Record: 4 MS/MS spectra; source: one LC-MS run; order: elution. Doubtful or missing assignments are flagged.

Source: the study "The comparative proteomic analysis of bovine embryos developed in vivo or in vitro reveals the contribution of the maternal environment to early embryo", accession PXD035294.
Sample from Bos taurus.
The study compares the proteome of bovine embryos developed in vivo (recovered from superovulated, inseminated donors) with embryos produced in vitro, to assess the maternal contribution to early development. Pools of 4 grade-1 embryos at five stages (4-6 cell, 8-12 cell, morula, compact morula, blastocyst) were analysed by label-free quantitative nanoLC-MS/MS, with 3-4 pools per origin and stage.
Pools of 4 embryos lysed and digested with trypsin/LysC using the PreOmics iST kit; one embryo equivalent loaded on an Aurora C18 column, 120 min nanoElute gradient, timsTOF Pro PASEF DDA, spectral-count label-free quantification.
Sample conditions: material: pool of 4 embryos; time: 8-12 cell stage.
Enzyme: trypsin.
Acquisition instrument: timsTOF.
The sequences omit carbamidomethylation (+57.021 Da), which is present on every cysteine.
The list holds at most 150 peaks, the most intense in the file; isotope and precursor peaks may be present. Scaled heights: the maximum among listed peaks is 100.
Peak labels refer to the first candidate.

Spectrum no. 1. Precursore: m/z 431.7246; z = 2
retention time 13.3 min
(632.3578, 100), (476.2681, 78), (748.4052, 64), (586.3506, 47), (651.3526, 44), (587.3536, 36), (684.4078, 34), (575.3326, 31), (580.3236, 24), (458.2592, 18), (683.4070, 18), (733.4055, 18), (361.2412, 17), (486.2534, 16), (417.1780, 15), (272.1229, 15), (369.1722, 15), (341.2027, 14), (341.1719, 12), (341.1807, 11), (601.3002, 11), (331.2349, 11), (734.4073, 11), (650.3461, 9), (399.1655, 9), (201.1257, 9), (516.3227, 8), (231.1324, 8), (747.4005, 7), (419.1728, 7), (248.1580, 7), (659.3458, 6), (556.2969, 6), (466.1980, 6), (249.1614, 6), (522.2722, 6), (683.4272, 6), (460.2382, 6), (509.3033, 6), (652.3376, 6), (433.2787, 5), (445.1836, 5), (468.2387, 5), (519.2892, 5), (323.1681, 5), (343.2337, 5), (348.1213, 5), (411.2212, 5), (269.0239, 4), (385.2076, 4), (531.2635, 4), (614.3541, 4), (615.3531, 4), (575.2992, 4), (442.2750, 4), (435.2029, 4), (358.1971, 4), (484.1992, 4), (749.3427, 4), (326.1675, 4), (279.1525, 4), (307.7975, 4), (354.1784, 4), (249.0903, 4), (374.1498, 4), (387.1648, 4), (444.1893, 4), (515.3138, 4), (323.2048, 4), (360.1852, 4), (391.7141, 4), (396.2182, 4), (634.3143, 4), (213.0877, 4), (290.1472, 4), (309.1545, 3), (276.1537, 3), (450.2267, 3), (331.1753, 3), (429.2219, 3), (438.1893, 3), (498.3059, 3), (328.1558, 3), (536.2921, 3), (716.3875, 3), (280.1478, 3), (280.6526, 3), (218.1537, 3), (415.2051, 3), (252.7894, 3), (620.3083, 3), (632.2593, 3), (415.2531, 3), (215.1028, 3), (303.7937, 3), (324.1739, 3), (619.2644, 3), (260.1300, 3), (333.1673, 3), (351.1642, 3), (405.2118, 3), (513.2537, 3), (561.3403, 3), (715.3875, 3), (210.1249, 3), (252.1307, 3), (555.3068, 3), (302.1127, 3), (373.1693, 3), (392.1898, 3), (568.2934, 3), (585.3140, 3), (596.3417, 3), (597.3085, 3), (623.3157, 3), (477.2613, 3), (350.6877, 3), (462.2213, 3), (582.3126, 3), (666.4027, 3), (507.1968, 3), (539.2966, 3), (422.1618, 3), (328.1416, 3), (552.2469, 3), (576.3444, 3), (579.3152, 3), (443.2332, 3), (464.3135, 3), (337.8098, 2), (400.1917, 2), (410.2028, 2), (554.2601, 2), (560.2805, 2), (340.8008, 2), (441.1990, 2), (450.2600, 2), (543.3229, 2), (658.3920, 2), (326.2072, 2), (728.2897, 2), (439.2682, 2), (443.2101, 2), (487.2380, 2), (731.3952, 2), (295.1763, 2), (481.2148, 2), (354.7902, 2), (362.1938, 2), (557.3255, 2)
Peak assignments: b2-H2O at 213.0877; y2-NH3 at 231.1324; y2 at 248.1580; internal GVD at 272.1229; y3-H2O at 343.2337; y7-H2O++ at 358.1971; y3 at 361.2412; b4-H2O at 369.1722; internal TGVD at 373.1693; internal GVDL at 385.2076; y4-H2O at 458.2592; y4 at 476.2681; b5-H2O at 484.1992; y5-H2O at 557.3255; y5 at 575.3326; y6-H2O at 614.3541; y6 at 632.3578; y7-H2O at 715.3875; y7-NH3 at 716.3875; y7 at 733.4055; y7 isotope at 734.4073
Candidate peptides:
#1 ETGVDLTK, probability 0.90
Theoretical neutral mass: 861.4444 Da | Mass error: -11.3 ppm

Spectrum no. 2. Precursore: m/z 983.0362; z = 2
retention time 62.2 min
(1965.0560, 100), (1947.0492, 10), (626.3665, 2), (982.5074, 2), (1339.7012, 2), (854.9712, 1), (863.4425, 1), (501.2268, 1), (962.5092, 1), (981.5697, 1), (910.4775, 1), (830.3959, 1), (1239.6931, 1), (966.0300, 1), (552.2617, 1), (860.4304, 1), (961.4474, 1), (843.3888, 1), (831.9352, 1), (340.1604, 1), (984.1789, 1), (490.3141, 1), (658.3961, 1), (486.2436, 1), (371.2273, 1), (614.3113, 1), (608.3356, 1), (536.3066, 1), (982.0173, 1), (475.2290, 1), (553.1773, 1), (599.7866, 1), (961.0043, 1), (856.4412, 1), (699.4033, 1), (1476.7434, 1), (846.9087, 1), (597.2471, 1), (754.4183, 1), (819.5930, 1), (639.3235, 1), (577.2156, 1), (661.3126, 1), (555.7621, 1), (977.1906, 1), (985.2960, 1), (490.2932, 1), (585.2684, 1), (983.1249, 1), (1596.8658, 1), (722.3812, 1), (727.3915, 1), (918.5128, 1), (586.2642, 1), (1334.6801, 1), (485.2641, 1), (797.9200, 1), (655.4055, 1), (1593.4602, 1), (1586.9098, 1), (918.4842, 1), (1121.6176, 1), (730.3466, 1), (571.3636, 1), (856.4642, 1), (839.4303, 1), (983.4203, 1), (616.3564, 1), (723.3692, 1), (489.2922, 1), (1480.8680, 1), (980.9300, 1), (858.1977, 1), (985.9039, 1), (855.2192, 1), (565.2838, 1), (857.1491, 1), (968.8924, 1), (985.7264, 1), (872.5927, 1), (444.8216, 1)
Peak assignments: b3 at 371.2273; b5 at 614.3113; y5 at 626.3665; a6 at 699.4033; b6 at 727.3915; y13++ at 797.9200; y15++ at 918.5128; b11 at 1339.7012; b12 at 1476.7434; prec at 1965.0560
Candidate peptides:
#1 EKIDQLQEELLHTQLK, probability 0.60

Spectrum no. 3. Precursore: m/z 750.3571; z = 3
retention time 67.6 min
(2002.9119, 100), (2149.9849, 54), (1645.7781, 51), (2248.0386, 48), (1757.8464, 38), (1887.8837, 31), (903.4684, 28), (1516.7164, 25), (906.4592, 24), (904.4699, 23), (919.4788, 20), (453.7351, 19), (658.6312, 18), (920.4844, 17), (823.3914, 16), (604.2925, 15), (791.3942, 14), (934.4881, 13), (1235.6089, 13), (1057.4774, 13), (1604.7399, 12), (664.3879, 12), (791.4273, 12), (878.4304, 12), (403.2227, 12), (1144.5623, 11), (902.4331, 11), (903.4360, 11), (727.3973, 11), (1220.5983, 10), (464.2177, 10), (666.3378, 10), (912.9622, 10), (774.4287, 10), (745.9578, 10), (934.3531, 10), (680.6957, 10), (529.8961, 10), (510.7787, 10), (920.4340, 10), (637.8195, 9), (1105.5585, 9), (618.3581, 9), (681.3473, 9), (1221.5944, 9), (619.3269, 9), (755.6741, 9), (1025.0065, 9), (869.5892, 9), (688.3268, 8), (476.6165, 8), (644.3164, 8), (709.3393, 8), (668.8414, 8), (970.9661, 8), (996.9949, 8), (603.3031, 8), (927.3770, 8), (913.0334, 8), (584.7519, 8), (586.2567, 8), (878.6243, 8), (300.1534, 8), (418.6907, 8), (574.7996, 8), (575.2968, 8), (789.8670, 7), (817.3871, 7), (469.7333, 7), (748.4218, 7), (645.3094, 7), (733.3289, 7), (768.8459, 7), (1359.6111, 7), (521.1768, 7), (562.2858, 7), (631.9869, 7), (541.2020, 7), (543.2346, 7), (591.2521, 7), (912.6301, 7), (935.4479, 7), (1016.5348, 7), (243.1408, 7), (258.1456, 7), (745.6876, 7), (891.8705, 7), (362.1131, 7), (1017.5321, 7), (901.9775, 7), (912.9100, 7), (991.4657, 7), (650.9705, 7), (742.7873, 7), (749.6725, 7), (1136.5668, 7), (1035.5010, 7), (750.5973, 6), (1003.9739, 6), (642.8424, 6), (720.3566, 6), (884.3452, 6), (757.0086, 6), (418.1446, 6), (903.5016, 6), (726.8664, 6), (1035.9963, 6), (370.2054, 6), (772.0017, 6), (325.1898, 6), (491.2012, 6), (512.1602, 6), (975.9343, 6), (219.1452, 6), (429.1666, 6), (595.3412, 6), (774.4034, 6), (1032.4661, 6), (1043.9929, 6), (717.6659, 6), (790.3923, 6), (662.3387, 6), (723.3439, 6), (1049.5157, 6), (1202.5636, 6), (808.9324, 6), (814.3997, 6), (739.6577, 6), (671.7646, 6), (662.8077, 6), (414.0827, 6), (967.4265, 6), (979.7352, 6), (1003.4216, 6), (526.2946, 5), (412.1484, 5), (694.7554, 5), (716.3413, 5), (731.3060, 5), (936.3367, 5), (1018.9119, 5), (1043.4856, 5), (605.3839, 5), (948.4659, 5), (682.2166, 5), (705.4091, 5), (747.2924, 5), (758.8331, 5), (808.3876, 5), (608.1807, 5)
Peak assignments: a2 at 219.1452; internal AVE at 300.1534; b4 at 491.2012; b5 at 604.2925; y6-H2O at 644.3164; y6-NH3 at 645.3094; y6 at 662.3387; y7-NH3 at 716.3413; b6 at 733.3289; b13++ at 758.8331; y8 at 790.3923; y15++ at 823.3914; y9 at 903.4684; y9 isotope at 904.4699; y17-H2O++ at 935.4479; y10 at 1016.5348; y10 isotope at 1017.5321; y11-NH3 at 1136.5668; y15 at 1645.7781; y17 at 1887.8837; y18 at 2002.9119; y19 at 2149.9849
Candidate peptides:
#1 VFDEIETDM[Oxidation]HLIGATAVEDK, probability 0.90
Theoretical neutral mass: 2248.0569 Da | Mass error: -3.3 ppm

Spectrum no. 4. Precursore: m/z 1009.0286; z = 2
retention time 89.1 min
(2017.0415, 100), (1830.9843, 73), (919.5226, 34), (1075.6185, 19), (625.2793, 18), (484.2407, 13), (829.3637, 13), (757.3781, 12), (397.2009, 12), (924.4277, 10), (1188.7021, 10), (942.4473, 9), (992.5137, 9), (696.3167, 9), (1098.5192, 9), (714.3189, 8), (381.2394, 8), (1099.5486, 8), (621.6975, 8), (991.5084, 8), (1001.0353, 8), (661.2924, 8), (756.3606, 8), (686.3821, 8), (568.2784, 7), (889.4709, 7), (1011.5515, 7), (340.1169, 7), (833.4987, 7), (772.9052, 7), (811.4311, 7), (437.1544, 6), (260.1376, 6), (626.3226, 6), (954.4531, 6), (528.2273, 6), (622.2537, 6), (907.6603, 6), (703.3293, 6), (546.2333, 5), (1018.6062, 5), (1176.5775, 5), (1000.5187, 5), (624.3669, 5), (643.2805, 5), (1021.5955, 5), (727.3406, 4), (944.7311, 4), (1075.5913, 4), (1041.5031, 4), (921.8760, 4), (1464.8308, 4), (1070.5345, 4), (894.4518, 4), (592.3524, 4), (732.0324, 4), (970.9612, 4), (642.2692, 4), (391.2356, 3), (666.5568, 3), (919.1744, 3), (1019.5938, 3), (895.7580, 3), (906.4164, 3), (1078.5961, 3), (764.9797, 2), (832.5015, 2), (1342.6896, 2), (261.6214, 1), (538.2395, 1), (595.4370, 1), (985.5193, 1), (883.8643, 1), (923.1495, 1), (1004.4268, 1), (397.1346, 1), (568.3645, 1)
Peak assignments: y3 at 391.2356; b4 at 397.2009; b5 at 484.2407; b7-H2O at 696.3167; b7 at 714.3189; b8 at 829.3637; y8 at 832.5015; y9 at 919.5226; b9-H2O at 924.4277; b9 at 942.4473; prec-NH3++ at 1000.5187; y10 at 1018.6062; a11 at 1070.5345; y11 at 1075.6185; b11 at 1098.5192; y12 at 1188.7021; y18 at 1830.9843; prec at 2017.0415
Candidate peptides:
#1 GEPISTEDLGVSGALTVLMK, probability 0.99
Theoretical neutral mass: 2016.0449 Da | Mass error: -1.1 ppm